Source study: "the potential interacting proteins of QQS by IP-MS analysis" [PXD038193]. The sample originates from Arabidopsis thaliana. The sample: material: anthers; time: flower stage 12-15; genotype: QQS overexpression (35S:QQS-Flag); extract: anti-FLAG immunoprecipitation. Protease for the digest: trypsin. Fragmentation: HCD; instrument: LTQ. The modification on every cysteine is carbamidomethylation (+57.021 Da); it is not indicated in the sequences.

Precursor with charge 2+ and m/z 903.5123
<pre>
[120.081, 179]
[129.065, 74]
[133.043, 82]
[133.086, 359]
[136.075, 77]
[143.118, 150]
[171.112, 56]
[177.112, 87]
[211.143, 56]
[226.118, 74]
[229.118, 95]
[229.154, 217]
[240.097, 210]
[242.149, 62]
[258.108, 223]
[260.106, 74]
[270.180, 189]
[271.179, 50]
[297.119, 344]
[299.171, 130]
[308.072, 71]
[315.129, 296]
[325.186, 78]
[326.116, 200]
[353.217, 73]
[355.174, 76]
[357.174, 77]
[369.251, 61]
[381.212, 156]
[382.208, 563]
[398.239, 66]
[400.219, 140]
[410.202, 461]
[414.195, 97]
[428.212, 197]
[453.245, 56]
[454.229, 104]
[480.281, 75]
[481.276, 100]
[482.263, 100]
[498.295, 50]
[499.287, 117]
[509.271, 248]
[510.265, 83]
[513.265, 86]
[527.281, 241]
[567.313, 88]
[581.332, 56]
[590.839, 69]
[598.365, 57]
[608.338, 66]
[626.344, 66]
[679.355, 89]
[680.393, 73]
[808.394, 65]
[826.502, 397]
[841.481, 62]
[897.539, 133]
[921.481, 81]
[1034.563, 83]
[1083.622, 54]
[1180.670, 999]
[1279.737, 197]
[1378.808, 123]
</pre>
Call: EQGIVVPWAPQVELLK, firm
Modifications: none; Molecular formula: C85H136N20O23; Theoretical neutral mass: 1805.0087 Da; Mass error: +0.7 ppm; Matched intensity: 64%; Bond coverage: 8 of 15; Precursor neutral mass: 1805.010 Da; Order not shown by the fragments: E1-Q2, P10-K16
Fragment ions: 143.118 is GI-CO internal, 171.112 is GI internal, 226.118 is PQ internal, 229.118 is VE internal, 240.097 is b2-H2O, 258.108 is b2, 270.180 is GIV internal, 297.119 is b3-H2O, 299.171 is QGI internal, 315.129 is b3, 325.186 is PQV internal, 355.174 is PWA internal, 357.174 is QVE internal, 369.251 is GIVV internal, 398.239 is QGIV internal, 400.219 is a4, 410.202 is b4-H2O, 428.212 is b4, 454.229 is PQVE internal, 499.287 is a5, 509.271 is b5-H2O, 527.281 is b5, 567.313 is PQVEL internal, 590.839 is y10++, 608.338 is b6-H2O, 626.344 is b6, 679.355 is PWAPQV internal, 680.393 is PQVELL internal, 826.502 is y7, 897.539 is y8, 1083.622 is y9, 1180.670 is y10, 1279.737 is y11, 1378.808 is y12